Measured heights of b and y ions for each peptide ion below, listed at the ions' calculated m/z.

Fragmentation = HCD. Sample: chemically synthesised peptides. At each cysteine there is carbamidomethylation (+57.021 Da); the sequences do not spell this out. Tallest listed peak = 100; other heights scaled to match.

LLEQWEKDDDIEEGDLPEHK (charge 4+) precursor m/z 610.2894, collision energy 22
147.113 3 y1
227.175 22 b2
255.637 2 y4^2+
284.172 1 y2
312.179 4 y5^2+
356.218 2 b3
369.693 2 y6^2+
398.203 2 y7^2+
462.725 5 y8^2+
510.267 13 y4
527.246 4 y9^2+
547.253 1 y14^3+
579.277 2 b9^2+
583.788 3 y10^2+
590.267 1 y15^3+
623.351 3 y5
636.791 7 b10^2+
641.302 2 y11^2+
652.294 3 y16^3+
693.333 3 b11^2+
694.980 7 y17^3+
737.994 100 y18^3+
756.328 2 y13^2+
757.854 5 b12^2+
775.689 35 y19^3+
795.400 7 y7
799.398 2 b6
908.400 6 b15^2+
924.442 3 y8
1053.485 2 y9
1157.547 1 b9
1272.574 2 b10

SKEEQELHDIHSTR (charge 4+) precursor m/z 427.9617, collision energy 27
175.119 5 y1
182.103 1 y3^2+
216.134 21 b2
250.632 29 y4^2+
276.167 5 y2
289.147 10 y7^3+
301.643 3 b5^2+
307.174 65 y5^2+
326.842 18 y8^3+
345.177 7 b3
363.199 56 y3
364.688 12 y6^2+
366.168 9 b9^3+
369.856 2 y9^3+
412.542 4 y10^3+
433.217 100 y7^2+
449.549 22 b11^3+
455.557 4 y11^3+
474.219 6 b4
478.560 1 b12^3+
489.759 37 y8^2+
491.235 10 b8^2+
498.571 20 y12^3+
500.258 18 y4
512.243 1 b13^3+
541.269 11 y13^3+
548.749 46 b9^2+
554.281 22 y9^2+
602.278 6 b5
605.291 7 b10^2+
613.342 10 y5
618.310 10 y10^2+
673.820 3 b11^2+
682.831 3 y11^2+
728.369 16 y6
731.321 11 b6
747.353 1 y12^2+
844.405 3 b7
865.427 2 y7
978.512 1 y8

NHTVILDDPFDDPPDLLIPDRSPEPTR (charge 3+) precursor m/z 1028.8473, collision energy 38
175.119 11 y1
252.109 38 b2
353.157 13 b3
373.219 12 y3
421.728 3 y7^2+
452.225 7 b4
565.309 5 b5
584.309 1 y10^2+
599.315 2 y5
686.347 5 y6
697.394 22 y12^2+
754.907 5 y13^2+
803.433 4 y14^2+
842.448 7 y7
851.960 100 y15^2+
908.447 2 b8
909.473 2 y16^2+
1054.528 3 y9
1089.047 5 y19^2+

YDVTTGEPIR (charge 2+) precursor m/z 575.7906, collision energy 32
175.119 9 y1
279.098 100 b2
288.203 1 y2
336.687 1 y6^2+
378.166 12 b3
385.256 32 y3
387.211 1 y7^2+
436.745 1 y8^2+
479.214 5 b4
514.298 6 y4
571.320 46 y5
580.261 1 b5
672.367 62 y6
766.325 1 b7
773.415 88 y7
872.484 32 y8
987.511 16 y9

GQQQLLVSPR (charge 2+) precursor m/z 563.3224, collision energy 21
175.119 1 y1
186.087 20 b2
272.172 20 y2
314.146 11 b3
359.204 100 y3
442.204 9 b4
458.272 33 y4
470.782 30 y8^2+
534.812 1 y9^2+
555.289 27 b5
571.356 39 y5
668.373 17 b6
684.440 23 y6
767.441 43 b7
812.499 24 y7
854.473 9 b8
940.557 27 y8
951.526 1 b9

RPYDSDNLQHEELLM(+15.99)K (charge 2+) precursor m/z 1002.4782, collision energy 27
294.148 37 y2
407.232 34 y3
532.251 56 b4
649.359 28 y5
734.310 45 b6
742.824 59 b12^2+
799.366 95 b13^2+
855.908 65 b14^2+
929.425 100 b15^2+
1089.496 31 b9
1484.640 34 b12
1597.724 49 b13

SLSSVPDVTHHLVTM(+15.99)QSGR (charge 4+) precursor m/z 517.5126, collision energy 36
175.119 50 y1
201.123 100 b2
288.155 10 b3
319.172 30 y3
447.231 57 y4
522.766 39 y9^2+
531.932 24 y14^3+
591.296 41 y10^2+
594.266 10 y5
641.820 14 y11^2+
691.354 45 y12^2+
695.314 50 y6
748.867 45 y13^2+
794.383 58 y7
797.394 98 y14^2+
907.467 48 y8
1044.526 42 y9

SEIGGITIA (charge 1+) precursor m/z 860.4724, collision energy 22
203.139 1 y2
217.082 2 b2
304.187 5 y3
330.166 5 b3
387.187 3 b4
417.271 5 y4
444.209 27 b5
474.292 5 y5
531.314 14 y6
557.293 97 b6
644.398 21 y7
658.341 90 b7
771.425 100 b8

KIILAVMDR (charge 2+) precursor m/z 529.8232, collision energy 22
175.119 17 y1
242.186 23 b2
290.146 2 y2
355.270 19 b3
421.186 9 y3
468.354 11 b4
520.255 22 y4
539.392 13 b5
591.292 35 y5
638.460 4 b6
704.376 42 y6
769.500 3 b7
817.460 100 y7
884.527 7 b8
930.544 51 y8

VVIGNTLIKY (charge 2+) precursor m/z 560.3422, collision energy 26
182.081 8 y1
199.144 49 b2
310.176 18 y2
312.228 3 b3
369.250 1 b4
423.260 2 y3
461.274 18 y8^2+
510.808 2 y9^2+
536.344 2 y4
637.392 1 y5
697.424 3 b7
751.435 4 y6
808.456 34 y7
810.508 5 b8
921.540 100 y8
1020.609 7 y9

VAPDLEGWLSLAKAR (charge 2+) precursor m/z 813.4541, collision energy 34
171.113 7 b2
175.119 8 y1
246.156 7 y2
374.251 7 y3
383.193 2 b4
445.288 12 y4
496.277 3 b5
501.298 5 y9^2+
558.372 10 y5
565.819 5 y10^2+
622.362 18 y11^2+
625.319 3 b6
645.404 42 y6
679.875 7 y12^2+
682.341 1 b7
728.401 100 y13^2+
758.488 48 y7
763.920 16 y14^2+
868.420 2 b8
944.568 24 y8
1001.589 80 y9
1130.632 42 y10
1243.716 15 y11
1358.743 11 y12
1455.795 11 y13

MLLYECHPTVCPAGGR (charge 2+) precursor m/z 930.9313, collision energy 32
175.119 7 y1
232.140 1 y2
245.132 21 b2
289.162 3 y3
358.216 13 b3
360.199 4 y4
457.252 12 y5
457.729 2 y9^2+
521.279 2 b4
526.259 5 y10^2+
606.274 6 y11^2+
617.282 27 y6
650.322 2 b5
670.795 4 y12^2+
716.351 4 y7
752.327 15 y13^2+
808.869 12 y14^2+
810.352 2 b6
817.398 8 y8
865.411 4 y15^2+
914.451 100 y9
947.411 9 b7
1051.510 20 y10
1145.512 1 b9
1211.541 17 y11
1244.580 3 b10
1340.583 13 y12
1404.611 2 b11
1503.647 11 y13
1616.731 3 y14

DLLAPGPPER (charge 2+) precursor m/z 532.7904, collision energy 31
175.119 1 y1
229.118 36 b2
278.148 1 y5^2+
326.674 24 y6^2+
342.202 36 b3
362.193 3 y7^2+
401.214 1 y3
413.239 7 b4
498.267 4 y4
555.289 6 y5
652.341 100 y6
723.378 22 y7
836.462 10 y8

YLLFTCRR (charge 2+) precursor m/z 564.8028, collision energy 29
175.119 38 y1
277.155 100 b2
331.220 3 y2
370.187 13 y5^2+
390.239 18 b3
426.729 45 y6^2+
483.271 29 y7^2+
491.251 3 y3
592.298 11 y4
739.367 14 y5
852.451 17 y6
954.487 17 b7